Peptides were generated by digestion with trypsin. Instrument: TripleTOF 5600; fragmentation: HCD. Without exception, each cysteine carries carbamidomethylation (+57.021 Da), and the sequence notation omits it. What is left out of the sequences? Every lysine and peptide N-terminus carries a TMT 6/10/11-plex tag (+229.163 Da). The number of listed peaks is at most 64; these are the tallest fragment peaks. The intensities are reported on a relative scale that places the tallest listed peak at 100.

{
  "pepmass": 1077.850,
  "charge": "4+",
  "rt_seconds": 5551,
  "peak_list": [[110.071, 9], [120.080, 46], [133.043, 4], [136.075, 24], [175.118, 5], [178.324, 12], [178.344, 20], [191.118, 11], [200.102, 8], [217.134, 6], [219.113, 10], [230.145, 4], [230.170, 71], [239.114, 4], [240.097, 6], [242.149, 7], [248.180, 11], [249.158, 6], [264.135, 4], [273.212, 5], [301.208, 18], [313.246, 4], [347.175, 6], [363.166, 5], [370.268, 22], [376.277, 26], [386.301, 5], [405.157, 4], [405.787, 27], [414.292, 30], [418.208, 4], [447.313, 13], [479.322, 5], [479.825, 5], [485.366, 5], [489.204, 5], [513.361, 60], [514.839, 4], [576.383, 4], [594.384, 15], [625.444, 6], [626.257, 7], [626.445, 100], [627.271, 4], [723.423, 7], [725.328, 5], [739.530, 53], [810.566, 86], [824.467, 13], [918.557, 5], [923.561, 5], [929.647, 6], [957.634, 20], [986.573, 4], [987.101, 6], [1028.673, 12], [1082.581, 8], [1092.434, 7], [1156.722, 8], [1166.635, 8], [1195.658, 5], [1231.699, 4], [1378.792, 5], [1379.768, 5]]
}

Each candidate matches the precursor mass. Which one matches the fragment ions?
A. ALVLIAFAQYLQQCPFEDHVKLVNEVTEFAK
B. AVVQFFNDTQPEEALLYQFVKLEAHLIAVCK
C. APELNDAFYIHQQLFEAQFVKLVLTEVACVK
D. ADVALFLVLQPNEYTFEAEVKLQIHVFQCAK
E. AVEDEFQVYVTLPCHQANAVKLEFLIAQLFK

Final answer: A, ALVLIAFAQYLQQCPFEDHVKLVNEVTEFAK.

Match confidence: 0.99
Peak assignments: imm. H = 110.071, imm. F = 120.080, imm. C(cam) = 133.043, imm. Y = 136.075, int AF-CO = 191.118, int AQ = 200.102, int AF = 219.113, whole tag = 230.170, int LQ = 242.149, a1 = 273.212, b1 = 301.208, int AQY = 363.166, y1 = 376.277, a2 = 386.301, int CPF = 405.157, b2 = 414.292, int AFAQ = 418.208, y2 = 447.313, a3 = 485.366, b3 = 513.361, y3 = 594.384, int PFEDH = 626.257, b4 = 626.445, y4 = 723.423, int PFEDHV = 725.328, b5 = 739.530, b6 = 810.566, y5 = 824.467, b7 = 957.634, b8 = 1028.673, b9 = 1156.722, y8 = 1166.635, y10 = 1378.792